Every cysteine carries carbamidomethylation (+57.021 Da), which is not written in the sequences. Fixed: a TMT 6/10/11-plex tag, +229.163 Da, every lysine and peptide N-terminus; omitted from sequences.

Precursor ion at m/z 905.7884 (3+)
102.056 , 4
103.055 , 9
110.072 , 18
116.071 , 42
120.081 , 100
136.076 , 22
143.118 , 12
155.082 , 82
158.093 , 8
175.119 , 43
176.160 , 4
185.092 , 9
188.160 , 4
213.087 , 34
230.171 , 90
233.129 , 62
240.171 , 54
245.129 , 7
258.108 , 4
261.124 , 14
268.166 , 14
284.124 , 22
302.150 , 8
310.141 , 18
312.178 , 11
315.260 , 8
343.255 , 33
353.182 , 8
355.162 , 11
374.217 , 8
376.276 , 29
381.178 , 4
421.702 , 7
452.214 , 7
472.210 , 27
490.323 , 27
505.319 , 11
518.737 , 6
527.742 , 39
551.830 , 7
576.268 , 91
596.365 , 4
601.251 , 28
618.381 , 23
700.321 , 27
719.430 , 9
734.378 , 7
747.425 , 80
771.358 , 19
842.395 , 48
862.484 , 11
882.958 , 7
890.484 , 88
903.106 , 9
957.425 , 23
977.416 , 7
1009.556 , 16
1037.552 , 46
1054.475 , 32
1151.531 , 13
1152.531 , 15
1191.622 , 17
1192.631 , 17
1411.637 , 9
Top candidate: LFQEE[+14.0157]FPGIPYPPDAAVECHR
Conf.: high
Precursor error: +2.5 ppm | Share of listed intensity explained: 86% | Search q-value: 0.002
Ions assigned:
  102.056 E immonium
  110.072 H immonium
  120.081 F immonium
  136.076 Y immonium
  155.082 internal PG
  158.093 y_1-NH3+
  175.119 y_1+
  185.092 internal PD-CO
  213.087 internal PD
  230.171 intact tag
  233.129 internal PY-CO
  245.129 internal FP
  258.108 internal QE
  261.124 internal PY
  268.166 internal PGI
  284.124 internal PDA
  302.150 internal FPG
  310.141 internal PPD
  312.178 y_2+
  315.260 a_1+
  343.255 b_1+
  355.162 internal PDAA
  381.178 internal PPDA
  421.702 y_7++
  452.214 internal PPDAA
  472.210 y_3+
  490.323 b_2+
  518.737 y_9-H2O++
  527.742 y_9++
  576.268 y_10++
  601.251 y_4+
  618.381 b_3+
  700.321 y_5+
  719.430 a_4+
  747.425 b_4+
  771.358 y_6+
  842.395 y_7+
  862.484 a_5+
  890.484 b_5+
  957.425 y_8+
  1009.556 a_6+
  1037.552 b_6+
  1054.475 y_9+
  1151.531 y_10+
  1152.531 y_10+ 13C
  1191.622 b_8+
  1192.631 b_8+ 13C
  1411.637 y_12+

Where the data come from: Species: Mus musculus. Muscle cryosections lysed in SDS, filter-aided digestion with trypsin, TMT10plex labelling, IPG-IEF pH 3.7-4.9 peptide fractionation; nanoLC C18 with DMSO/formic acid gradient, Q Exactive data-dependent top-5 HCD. Digestion was done with trypsin. MS/MS on Q Exactive, fragmentation by HCD.